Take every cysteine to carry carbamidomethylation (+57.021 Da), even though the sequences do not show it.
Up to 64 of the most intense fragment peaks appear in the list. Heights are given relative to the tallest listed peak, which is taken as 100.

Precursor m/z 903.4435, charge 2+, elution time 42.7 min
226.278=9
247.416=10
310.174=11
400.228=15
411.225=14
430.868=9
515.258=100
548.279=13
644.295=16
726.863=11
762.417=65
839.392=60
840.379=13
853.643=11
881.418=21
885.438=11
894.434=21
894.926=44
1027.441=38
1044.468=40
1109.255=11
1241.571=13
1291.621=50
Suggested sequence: SVGRDEREDITHTYK
Estimated confidence: secure
Elemental formula: C75H120N24O28
Precursor mass error: +1.1 ppm
Explained intensity: 73%
Source protein: Protein-glutamine gamma-glutamyltransferase 2 (TGM2, P21980)
Protein positions: 430-444
Measured neutral mass: 1804.872 Da
Order taken from the database: S1-R4, R7-D9, I10-T11, Y14-K15
Assignments: 310.174 = y2, 400.228 = b4, 411.225 = y3, 515.258 = b5, 548.279 = y4, 644.295 = b6, 762.417 = y6, 894.434 = p-18^2, 894.926 = p-17^2, 1027.441 = b9-17, 1044.468 = b9, 1241.571 = b11-17, 1291.621 = y10

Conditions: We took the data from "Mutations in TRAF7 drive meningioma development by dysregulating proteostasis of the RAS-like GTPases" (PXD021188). Organism: Homo sapiens. The study asks how loss of the E3 ubiquitin ligase TRAF7, mutated in meningioma, rewires the proteome of primary meningeal cells. These shotgun proteome runs likely compare TRAF7 knockdown (shTRAF7) with GFP control knockdown (shGFP), in triplicate. Tryptic digests of meningeal cells; about 3 µg peptides on an Ultimate 3000 RSLCnano with in-house C18 column and 140 min gradient, coupled to a Q Exactive HF; data-dependent top-16 acquisition, positive mode, HCD. enzyme=trypsin. Acquisition was done on Q Exactive HF.